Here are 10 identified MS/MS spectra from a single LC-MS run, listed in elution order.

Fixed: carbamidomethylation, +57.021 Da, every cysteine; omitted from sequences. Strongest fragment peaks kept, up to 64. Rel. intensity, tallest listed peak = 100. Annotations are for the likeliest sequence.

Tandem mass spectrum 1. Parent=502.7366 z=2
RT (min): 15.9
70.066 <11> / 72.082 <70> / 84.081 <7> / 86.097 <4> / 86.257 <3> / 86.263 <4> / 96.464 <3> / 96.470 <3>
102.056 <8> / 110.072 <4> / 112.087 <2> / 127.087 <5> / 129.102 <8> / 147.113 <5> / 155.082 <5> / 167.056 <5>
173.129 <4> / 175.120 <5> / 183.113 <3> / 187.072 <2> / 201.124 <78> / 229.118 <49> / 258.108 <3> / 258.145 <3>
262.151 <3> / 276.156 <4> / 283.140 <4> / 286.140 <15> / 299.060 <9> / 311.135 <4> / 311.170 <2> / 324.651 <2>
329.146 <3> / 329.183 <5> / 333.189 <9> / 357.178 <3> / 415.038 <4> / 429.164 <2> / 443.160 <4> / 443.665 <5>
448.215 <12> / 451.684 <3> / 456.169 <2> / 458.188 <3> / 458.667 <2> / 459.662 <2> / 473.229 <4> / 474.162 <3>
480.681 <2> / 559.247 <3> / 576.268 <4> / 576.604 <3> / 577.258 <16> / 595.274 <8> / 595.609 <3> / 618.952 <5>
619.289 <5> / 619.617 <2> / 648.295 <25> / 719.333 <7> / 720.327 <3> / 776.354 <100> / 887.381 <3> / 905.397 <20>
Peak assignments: 72.082 imm. V | 102.056 imm. E | 112.087 imm. R-NH3 | 175.120 y1 | 187.072 internal EG | 201.124 a2 | 229.118 b2 | 258.108 internal EGA | 258.145 a3 | 262.151 y2 | 286.140 b3 | 324.651 y6++ | 329.146 internal EGAA | 329.183 a4 | 333.189 y3 | 357.178 b4 | 448.215 y4 | 559.247 y5-H2O | 577.258 y5 | 648.295 y6 | 719.333 y7 | 776.354 y8 | 887.381 y9-H2O | 905.397 y9
Interpretation: VEGAAEDASR - near certain

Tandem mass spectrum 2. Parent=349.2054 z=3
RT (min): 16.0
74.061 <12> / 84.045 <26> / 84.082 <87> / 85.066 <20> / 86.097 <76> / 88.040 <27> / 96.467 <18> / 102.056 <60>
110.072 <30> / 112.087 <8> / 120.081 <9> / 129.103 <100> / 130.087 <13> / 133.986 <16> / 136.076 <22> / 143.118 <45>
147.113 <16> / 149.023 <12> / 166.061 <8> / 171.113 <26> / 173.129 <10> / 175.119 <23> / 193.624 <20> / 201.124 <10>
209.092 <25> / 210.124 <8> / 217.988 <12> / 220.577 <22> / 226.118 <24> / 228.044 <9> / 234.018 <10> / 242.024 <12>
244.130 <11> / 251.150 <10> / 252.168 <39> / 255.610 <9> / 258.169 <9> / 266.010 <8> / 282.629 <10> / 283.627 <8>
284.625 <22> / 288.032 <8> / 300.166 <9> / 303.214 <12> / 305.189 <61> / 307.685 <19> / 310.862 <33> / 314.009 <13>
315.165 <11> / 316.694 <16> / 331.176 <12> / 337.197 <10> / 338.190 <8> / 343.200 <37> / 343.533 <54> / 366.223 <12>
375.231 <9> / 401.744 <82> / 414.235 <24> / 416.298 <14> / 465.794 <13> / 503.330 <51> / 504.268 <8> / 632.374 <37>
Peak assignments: 74.061 y1++ | 84.045 imm. E-H2O | 84.082 imm. K-NH3 | 86.097 imm. L/I | 88.040 a1 | 102.056 imm. E | 112.087 imm. R-NH3 | 129.103 y1-H2O | 130.087 y1-NH3 | 143.118 internal AV-CO | 147.113 y1 | 171.113 internal AV | 173.129 internal SL-CO | 201.124 internal SL | 226.118 b2-H2O | 244.130 b2 | 252.168 y4++ | 303.214 y2 | 307.685 y5-H2O++ | 310.862 y8+++ | 315.165 b3 | 316.694 y5++ | 343.200 prec-H2O+++ | 343.533 prec-NH3+++ | 366.223 y6++ | 401.744 y7++ | 414.235 b4 | 416.298 y3 | 465.794 y8++ | 503.330 y4 | 632.374 y5
Interpretation: DKAVESLRK - near certain

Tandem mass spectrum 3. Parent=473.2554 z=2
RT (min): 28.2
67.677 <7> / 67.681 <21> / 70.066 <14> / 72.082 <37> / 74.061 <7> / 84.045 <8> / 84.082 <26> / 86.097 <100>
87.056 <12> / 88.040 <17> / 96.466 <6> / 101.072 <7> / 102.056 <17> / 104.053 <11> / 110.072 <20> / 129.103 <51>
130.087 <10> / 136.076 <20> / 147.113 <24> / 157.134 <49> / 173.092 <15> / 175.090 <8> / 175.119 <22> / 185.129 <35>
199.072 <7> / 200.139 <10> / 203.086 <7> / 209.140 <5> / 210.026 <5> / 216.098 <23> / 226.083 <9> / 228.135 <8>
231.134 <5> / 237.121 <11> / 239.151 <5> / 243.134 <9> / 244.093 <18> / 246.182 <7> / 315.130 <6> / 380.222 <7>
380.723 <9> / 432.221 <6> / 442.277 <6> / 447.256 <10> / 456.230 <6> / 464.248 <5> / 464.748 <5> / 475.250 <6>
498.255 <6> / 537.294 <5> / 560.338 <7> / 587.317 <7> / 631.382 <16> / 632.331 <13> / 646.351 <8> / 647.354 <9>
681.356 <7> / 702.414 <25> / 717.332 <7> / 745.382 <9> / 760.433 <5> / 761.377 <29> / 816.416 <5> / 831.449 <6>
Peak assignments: 72.082 imm. V | 84.045 imm. E-H2O | 84.082 imm. K-NH3 | 86.097 imm. L/I | 87.056 a1 | 102.056 imm. E | 129.103 y1-H2O | 130.087 y1-NH3 | 147.113 y1 | 216.098 a2 | 226.083 b2-H2O | 244.093 b2 | 246.182 y2 | 315.130 b3 | 447.256 y4 | 464.248 prec-H2O++ | 464.748 prec-H2O++ isotope | 560.338 y5 | 631.382 y6 | 702.414 y7 | 831.449 y8
Interpretation: NEAALNSVK - near certain

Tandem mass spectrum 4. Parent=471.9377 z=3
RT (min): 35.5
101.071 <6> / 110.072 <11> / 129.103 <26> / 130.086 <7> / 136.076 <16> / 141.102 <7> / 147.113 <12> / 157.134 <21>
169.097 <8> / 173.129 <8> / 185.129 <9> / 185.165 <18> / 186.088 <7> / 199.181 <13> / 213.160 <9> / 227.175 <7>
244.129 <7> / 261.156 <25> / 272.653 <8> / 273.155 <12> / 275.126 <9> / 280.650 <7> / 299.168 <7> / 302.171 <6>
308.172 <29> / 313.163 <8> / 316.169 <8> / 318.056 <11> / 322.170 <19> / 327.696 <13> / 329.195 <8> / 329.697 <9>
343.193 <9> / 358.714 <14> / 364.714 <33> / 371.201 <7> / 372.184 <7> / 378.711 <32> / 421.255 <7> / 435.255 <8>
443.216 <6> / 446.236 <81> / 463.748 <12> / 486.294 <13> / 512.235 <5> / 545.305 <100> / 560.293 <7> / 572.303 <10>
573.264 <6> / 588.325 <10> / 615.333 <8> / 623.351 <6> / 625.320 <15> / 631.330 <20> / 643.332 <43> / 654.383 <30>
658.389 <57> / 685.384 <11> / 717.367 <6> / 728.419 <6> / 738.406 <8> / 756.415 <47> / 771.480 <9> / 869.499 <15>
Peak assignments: 101.071 imm. Q | 110.072 imm. H | 129.103 y1-H2O | 130.086 y1-NH3 | 141.102 a2 | 147.113 y1 | 169.097 b2 | 185.165 internal IV-CO | 186.088 internal GQ | 199.181 internal LI-CO | 213.160 internal IV | 227.175 internal LI | 244.129 y2-NH3 | 261.156 y2 | 273.155 y5++ | 275.126 internal HH | 313.163 b6-H2O++ | 322.170 b6++ | 329.697 y6++ | 371.201 y3-H2O | 372.184 y3-NH3 | 378.711 b7++ | 435.255 b8++ | 443.216 b4 | 446.236 y4 | 486.294 y9++ | 512.235 b5-H2O | 545.305 y5 | 615.333 a6 | 623.351 y11++ | 625.320 b6-H2O | 643.332 b6 | 658.389 y6 | 728.419 a7 | 738.406 b7-H2O | 756.415 b7 | 771.480 y7 | 869.499 b8
Interpretation: APHHSLIIVGQNK - near certain

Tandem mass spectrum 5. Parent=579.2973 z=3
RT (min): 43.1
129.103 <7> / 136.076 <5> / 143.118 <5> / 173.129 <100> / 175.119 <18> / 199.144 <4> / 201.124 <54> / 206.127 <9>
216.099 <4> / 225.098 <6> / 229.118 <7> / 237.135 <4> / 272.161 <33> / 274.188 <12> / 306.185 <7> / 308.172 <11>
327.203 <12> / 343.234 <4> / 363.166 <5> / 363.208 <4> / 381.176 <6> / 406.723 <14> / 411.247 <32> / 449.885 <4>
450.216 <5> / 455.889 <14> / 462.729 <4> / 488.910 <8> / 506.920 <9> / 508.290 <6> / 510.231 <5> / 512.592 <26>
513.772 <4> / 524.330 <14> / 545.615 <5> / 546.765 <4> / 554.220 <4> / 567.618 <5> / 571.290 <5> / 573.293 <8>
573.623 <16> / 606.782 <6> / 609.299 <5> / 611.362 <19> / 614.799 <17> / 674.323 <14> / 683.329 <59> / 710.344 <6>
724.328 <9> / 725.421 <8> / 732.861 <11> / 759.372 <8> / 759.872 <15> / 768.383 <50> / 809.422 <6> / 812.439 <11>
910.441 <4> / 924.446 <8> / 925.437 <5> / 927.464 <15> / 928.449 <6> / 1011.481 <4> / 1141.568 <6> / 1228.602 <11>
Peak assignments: 173.129 a2 | 175.119 y1 | 201.124 b2 | 206.127 y3++ | 225.098 internal HS | 237.135 internal VH | 272.161 b3 | 274.188 y2 | 306.185 y5++ | 308.172 internal AVH | 363.208 y6++ | 406.723 y7++ | 411.247 y3 | 462.729 b9++ | 488.910 y13+++ | 508.290 b5 | 512.592 y14+++ | 513.772 y9++ | 524.330 y4 | 545.615 y15+++ | 571.290 y10++ | 573.293 prec-H2O+++ | 573.623 prec-NH3+++ | 606.782 b12++ | 611.362 y5 | 614.799 y11++ | 674.323 y12-H2O++ | 683.329 y12++ | 710.344 b7 | 732.861 y13++ | 759.372 y14-H2O++ | 759.872 y14-NH3++ | 768.383 y14++ | 809.422 b8 | 812.439 y7 | 910.441 y8-NH3 | 924.446 b9 | 927.464 y8 | 1011.481 b10 | 1141.568 y10 | 1228.602 y11
Interpretation: TVAVHSDVDSNSLHVR - near certain

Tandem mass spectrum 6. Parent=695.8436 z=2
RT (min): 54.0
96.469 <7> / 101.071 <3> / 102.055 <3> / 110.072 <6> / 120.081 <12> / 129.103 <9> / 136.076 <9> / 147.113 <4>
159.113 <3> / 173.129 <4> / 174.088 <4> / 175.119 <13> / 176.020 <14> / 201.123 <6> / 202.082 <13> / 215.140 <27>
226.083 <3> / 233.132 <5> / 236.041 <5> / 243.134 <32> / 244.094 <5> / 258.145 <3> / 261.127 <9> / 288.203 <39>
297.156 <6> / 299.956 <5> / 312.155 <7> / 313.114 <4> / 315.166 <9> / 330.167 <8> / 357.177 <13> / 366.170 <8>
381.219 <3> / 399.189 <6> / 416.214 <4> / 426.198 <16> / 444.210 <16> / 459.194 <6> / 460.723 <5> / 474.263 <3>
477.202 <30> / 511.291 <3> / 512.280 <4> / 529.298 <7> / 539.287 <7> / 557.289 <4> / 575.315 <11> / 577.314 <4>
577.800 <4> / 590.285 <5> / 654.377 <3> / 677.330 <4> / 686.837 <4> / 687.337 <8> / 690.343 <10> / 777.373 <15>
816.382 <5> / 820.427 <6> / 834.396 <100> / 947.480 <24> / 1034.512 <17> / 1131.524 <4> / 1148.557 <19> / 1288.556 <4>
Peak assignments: 102.055 imm. E | 173.129 internal SL-CO | 174.088 internal NS-CO | 175.119 y1 | 201.123 internal SL | 202.082 internal NS | 215.140 a2 | 226.083 internal EN-H2O | 243.134 b2 | 244.094 internal EN | 258.145 internal SLG | 288.203 y2 | 297.156 internal NSL-H2O | 315.166 internal NSL | 357.177 b3 | 416.214 a4 | 426.198 b4-H2O | 444.210 b4 | 474.263 y4 | 529.298 a5 | 539.287 b5-H2O | 557.289 b5 | 575.315 y5 | 686.837 prec-H2O++ | 687.337 prec-NH3++ | 690.343 y6 | 777.373 y7 | 816.382 b8 | 834.396 y8 | 947.480 y9 | 1034.512 y10 | 1131.524 y11-NH3 | 1148.557 y11
Interpretation: LENSLGSDTADIR - near certain

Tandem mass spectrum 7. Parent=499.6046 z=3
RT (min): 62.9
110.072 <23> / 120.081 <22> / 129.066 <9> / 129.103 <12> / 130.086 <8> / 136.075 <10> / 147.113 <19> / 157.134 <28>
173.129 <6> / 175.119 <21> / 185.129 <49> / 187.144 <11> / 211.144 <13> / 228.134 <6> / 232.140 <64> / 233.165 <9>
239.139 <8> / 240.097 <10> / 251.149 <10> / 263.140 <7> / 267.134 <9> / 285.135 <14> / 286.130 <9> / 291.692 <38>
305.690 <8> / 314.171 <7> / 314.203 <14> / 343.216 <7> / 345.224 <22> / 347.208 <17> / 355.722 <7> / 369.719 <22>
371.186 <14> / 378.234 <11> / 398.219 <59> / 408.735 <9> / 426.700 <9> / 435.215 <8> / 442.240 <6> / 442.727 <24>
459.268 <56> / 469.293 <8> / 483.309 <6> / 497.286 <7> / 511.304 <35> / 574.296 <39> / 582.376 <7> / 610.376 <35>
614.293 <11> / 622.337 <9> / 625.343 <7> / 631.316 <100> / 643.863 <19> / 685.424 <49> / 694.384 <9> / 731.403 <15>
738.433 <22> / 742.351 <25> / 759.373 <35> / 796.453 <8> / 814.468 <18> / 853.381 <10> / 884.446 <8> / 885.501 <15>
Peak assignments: 110.072 imm. H | 120.081 imm. F | 175.119 y1 | 228.134 internal VQ | 232.140 y2 | 233.165 a2 | 251.149 internal HL | 285.135 internal FH | 305.690 b5++ | 345.224 y3 | 369.719 b6++ | 371.186 y7-H2O++ | 398.219 b3 | 435.215 y8-H2O++ | 442.240 y4-NH3 | 459.268 y4 | 483.309 a4 | 497.286 internal FHLV | 511.304 b4 | 574.296 y5 | 582.376 a5 | 610.376 b5 | 614.293 y6-NH3 | 631.316 y6 | 738.433 b6 | 742.351 y7-NH3 | 759.373 y7
Interpretation: LFHLVQQGDNIGR - near certain

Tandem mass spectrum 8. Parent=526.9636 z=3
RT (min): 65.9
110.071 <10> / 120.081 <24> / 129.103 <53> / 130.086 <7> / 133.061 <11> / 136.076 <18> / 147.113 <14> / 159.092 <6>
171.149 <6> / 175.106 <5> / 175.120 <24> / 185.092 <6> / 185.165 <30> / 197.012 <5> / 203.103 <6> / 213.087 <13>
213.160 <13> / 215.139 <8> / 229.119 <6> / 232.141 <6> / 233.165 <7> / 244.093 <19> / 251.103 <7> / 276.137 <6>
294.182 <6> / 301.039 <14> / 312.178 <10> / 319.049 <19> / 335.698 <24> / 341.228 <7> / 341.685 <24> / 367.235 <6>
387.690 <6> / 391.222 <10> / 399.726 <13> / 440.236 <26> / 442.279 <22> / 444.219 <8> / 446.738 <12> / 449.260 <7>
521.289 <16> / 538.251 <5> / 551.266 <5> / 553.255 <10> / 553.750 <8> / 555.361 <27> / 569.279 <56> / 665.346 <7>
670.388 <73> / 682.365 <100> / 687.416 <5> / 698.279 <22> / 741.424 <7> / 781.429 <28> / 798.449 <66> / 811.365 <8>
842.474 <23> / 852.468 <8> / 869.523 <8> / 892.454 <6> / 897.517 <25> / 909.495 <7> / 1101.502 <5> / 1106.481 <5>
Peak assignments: 110.071 imm. H | 175.120 y1 | 185.165 internal VL-CO | 213.160 internal VL | 215.139 internal LT | 229.119 internal LD | 244.093 internal DQ | 276.137 y4-H2O++ | 312.178 y2 | 335.698 b6++ | 341.228 b3 | 341.685 y5++ | 391.222 y6++ | 399.726 b7++ | 440.236 y3 | 442.279 b4 | 446.738 y7-NH3++ | 449.260 b8++ | 521.289 prec-NH3+++ | 551.266 y4-H2O | 555.361 b5 | 569.279 y4 | 665.346 y5-NH3 | 670.388 b6 | 682.365 y5 | 781.429 y6 | 798.449 b7 | 869.523 a8 | 892.454 y7-NH3 | 897.517 b8 | 909.495 y7
Interpretation: RALTLDQVLEQHR - near certain

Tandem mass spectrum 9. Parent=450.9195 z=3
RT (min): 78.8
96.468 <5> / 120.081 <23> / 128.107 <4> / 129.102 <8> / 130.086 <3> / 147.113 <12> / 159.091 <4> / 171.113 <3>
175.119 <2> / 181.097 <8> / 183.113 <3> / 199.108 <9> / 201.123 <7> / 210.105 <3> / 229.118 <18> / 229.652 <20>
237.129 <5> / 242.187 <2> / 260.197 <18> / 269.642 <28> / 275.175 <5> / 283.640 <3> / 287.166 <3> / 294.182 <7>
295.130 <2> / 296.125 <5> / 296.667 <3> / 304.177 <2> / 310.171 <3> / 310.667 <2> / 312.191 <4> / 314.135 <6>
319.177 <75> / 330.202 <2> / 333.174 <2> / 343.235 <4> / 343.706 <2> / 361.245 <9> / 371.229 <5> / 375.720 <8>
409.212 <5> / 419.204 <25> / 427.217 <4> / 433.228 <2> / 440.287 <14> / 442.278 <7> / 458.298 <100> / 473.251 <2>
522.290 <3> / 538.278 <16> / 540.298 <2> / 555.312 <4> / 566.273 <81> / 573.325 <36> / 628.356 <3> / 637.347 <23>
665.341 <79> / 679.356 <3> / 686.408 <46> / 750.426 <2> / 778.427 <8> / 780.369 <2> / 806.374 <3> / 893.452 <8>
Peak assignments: 120.081 imm. F | 129.102 y1-H2O | 130.086 y1-NH3 | 147.113 y1 | 171.113 internal PT-CO | 181.097 internal PT-H2O | 199.108 internal PT | 201.123 internal LD-CO | 210.105 b3++ | 229.118 internal LD | 229.652 y4++ | 242.187 y2-H2O | 260.197 y2 | 283.640 b4++ | 287.166 y5++ | 294.182 internal PTL-H2O | 296.125 internal DPT-H2O | 304.177 b2 | 312.191 internal PTL | 314.135 internal DPT | 333.174 b5++ | 343.235 y3-H2O | 343.706 y6++ | 361.245 y3 | 419.204 b3 | 427.217 internal LDPT | 440.287 y4-H2O | 458.298 y4 | 538.278 a4 | 555.312 y5-H2O | 566.273 b4 | 573.325 y5 | 637.347 a5 | 665.341 b5 | 686.408 y6 | 750.426 a6 | 778.427 b6 | 893.452 b7
Interpretation: FRDFVLDPTLK - near certain

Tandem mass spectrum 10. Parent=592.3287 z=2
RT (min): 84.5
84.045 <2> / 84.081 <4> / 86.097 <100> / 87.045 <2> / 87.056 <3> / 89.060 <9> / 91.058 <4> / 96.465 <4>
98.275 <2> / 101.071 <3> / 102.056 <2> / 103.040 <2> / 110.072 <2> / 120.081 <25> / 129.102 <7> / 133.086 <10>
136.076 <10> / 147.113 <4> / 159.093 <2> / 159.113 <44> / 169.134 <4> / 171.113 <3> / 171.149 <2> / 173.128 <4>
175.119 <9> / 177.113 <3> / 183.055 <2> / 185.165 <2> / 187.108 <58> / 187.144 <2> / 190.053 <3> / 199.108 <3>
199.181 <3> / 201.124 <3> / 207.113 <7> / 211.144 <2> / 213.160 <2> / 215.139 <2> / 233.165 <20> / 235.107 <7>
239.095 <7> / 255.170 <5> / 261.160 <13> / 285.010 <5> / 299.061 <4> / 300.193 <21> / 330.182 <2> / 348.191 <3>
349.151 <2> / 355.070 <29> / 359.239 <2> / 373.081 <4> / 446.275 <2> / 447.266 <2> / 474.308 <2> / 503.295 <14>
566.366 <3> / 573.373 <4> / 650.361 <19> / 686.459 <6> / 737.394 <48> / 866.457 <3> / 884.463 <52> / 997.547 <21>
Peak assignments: 86.097 imm. L/I | 120.081 imm. F | 159.113 a2 | 173.128 internal SI-CO | 175.119 y1 | 185.165 internal VI-CO | 187.108 b2 | 201.124 internal SI | 207.113 internal FS-CO | 213.160 internal VI | 233.165 internal IF-CO | 235.107 internal FS | 261.160 internal IF | 300.193 b3 | 330.182 internal IFS-H2O | 348.191 internal IFS | 359.239 y3 | 446.275 y4 | 447.266 b4 | 503.295 y5 | 650.361 y6 | 737.394 y7 | 866.457 y8-H2O | 884.463 y8 | 997.547 y9
Interpretation: SVIFSFGSIAR - near certain

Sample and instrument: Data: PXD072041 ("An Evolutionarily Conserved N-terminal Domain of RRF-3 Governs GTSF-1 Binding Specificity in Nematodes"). Organisms in this study: Caenorhabditis briggsae and Pristionchus pacificus. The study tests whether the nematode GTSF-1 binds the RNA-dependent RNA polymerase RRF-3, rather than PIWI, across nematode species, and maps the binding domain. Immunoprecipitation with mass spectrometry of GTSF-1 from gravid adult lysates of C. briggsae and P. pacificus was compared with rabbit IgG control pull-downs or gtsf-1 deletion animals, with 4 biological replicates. Experimental condition: material: whole animals (gravid adults); genotype: wild type; treatment: IgG control (rabbit IgG); time: adult; extract: immunoprecipitation. Protein digestion was performed with trypsin. Fragmentation was carried out by HCD, with Q Exactive Plus as the instrument.